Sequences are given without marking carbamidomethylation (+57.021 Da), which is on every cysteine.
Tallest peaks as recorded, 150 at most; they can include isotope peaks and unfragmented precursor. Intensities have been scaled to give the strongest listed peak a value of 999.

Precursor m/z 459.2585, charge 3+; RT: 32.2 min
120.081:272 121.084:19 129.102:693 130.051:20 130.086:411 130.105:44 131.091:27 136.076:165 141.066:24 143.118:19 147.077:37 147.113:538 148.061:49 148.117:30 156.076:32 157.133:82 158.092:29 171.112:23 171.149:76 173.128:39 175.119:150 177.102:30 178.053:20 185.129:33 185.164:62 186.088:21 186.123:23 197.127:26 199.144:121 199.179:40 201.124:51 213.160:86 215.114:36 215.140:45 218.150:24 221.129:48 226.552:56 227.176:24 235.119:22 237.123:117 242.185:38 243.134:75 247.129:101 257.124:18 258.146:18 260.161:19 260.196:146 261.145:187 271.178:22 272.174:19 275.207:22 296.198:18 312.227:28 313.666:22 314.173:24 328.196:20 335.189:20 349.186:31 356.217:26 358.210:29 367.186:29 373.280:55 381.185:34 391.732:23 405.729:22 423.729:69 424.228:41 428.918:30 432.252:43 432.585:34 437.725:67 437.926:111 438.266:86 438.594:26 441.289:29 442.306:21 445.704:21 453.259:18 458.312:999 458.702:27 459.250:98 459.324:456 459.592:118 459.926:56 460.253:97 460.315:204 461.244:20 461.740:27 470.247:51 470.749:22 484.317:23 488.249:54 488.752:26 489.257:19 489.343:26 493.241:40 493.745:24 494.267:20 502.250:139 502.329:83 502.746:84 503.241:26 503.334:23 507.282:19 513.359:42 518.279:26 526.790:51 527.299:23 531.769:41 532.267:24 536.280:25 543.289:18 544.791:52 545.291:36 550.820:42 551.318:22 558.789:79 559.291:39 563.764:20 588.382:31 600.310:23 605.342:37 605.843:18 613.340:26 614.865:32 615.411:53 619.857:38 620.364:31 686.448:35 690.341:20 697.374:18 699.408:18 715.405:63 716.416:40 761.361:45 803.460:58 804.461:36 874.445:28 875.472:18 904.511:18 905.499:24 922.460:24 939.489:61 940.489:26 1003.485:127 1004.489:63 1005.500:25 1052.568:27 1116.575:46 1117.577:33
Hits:
1) M[+15.9949]KREEALELLK - very strong
Mods: oxidation on M1 | Chemical formula: C59H106N16O19S | Explained intensity: 36% | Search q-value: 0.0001 | Precursor neutral mass: 1374.754 Da
Peak identities: y1 147.113; y2 260.196; y3 373.280; y4 502.329; y5 615.411; y6 686.448; y9 2+ 550.820; y10 2+ 614.865; b6 761.361; b6 2+ 381.185; b7 874.445; b7 2+ 437.725; b8 1003.485; b8 2+ 502.250; b9 1116.575; b9 2+ 558.789; y1-H2O 129.102; y1-NH3 130.086; y2-H2O 242.185; y4-H2O 484.317; b8-CH4SO 939.489; b8-H2O 2+ 493.241; b9-CH4SO 1052.568; p-CH4SO 3+ 437.926; p-H2O 3+ 453.259; internal EAL 314.173; internal LEL 356.217; internal KREE 543.289; y1-H2O iso1 130.105; y1-NH3 iso1 131.091; y1 iso1 148.117; b8-H2O 2+ iso1 493.745; b8 2+ iso1 502.746; y4 iso1 503.334; y9 2+ iso1 551.318; b9 2+ iso1 559.291; b8-CH4SO iso1 940.489; b8 iso1 1004.489; b8 iso2 1005.500; b9 iso1 1117.577

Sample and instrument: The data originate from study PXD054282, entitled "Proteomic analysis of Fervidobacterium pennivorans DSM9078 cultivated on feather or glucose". The sample originates from Fervidobacterium pennivorans DSM 9078. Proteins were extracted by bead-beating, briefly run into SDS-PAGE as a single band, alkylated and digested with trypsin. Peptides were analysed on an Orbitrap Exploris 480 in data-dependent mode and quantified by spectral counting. Conditions of this sample: strain: DSM 9078; genome: CP003260. Digested with trypsin. Source instrument: Orbitrap Exploris 480.